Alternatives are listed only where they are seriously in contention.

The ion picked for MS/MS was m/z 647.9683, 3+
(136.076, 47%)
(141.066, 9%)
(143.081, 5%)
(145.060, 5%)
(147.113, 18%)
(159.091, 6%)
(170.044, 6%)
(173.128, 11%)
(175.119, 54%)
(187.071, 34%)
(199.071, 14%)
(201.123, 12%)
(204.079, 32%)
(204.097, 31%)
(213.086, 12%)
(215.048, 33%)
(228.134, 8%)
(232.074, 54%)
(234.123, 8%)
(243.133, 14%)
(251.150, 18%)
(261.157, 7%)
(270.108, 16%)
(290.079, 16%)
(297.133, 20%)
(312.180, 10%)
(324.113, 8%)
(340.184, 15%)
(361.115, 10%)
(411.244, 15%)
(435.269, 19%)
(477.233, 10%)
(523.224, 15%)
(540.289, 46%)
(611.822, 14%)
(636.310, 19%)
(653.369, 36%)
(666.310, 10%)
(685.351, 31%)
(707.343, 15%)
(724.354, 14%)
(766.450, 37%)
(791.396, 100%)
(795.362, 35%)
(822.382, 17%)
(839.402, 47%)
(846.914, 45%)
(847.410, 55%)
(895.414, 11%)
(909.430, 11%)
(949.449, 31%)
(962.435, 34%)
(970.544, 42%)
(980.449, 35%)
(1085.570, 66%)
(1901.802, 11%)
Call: AC(cam)EPDFHDGFLLEVHR
Confidence: 0.99
PTMs: carbamidomethylation on C2
Mass error: -0.4 ppm
Taxon: Homo sapiens
Residues whose order the peaks leave open: A1-C2, P4-D5, G9-F10
Identified fragments: y1+ (175.119); y2+ (312.180); y3+ (411.244); y4+ (540.289); y5+ (653.369); y6+ (766.450); y8+ (970.544); y9+ (1085.570); y10++ (611.822); y11++ (685.351); y13++ (791.396); b2+ (232.074); b3+ (361.115); y14-H2O++ (846.914); y14-NH3++ (847.410); a2+ (204.079); internal PD (213.086); internal LE (243.133); internal FL (261.157); internal C(cam)E (290.079)

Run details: Taxon: Homo sapiens. Sample details: strain: K562; treatment: none (nuclear proteome); extract: nuclear extract, FASP digest; method: label-free, SAX fractionation; fraction: SAX pH 4. The spectra were recorded with HCD fragmentation.